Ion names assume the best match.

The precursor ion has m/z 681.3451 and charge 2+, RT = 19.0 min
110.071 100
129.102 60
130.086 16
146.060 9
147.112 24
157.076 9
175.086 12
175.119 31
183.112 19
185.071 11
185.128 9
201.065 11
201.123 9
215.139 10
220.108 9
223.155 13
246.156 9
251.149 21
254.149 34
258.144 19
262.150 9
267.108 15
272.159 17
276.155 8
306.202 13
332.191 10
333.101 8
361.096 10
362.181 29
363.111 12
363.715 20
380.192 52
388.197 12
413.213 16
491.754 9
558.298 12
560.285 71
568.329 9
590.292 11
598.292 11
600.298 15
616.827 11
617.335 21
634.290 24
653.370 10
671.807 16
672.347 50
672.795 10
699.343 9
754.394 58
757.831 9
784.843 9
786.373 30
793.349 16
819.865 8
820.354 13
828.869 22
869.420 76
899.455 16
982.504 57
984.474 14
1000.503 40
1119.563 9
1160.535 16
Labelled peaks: imm. H 110.071 | y1 175.119 | int. IS-H2O 183.112 | int. IS 201.123 | a2 215.139 | int. LH-CO 223.155 | int. LH 251.149 | y2 262.150 | b3-H2O 362.181 | b3 380.192 | y8²⁺ 491.754 | y9²⁺ 560.285 | b5-H2O 590.292 | y10²⁺ 616.827 | y5 617.335 | parent-H2O²⁺ 672.347 | y6 754.394 | y7 869.420 | y8 982.504 | y9 1119.563
Best match: ELHLDHNQISR (prob. 0.90)
Modified residues: none | Explained intensity: 49% | Bonds covered: 8 of 10 | Organism: Homo sapiens | Neutral mass: 1360.676 Da | Order not shown by the fragments: N7-I9

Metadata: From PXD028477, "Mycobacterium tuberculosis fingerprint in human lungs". The study covers Homo sapiens and Mycobacterium tuberculosis H37Rv. The sample: material: exhaled breath condensate; extract: total protein, trypsin digest. The enzyme used for digestion was trypsin. Instrument = Q Exactive HF-X.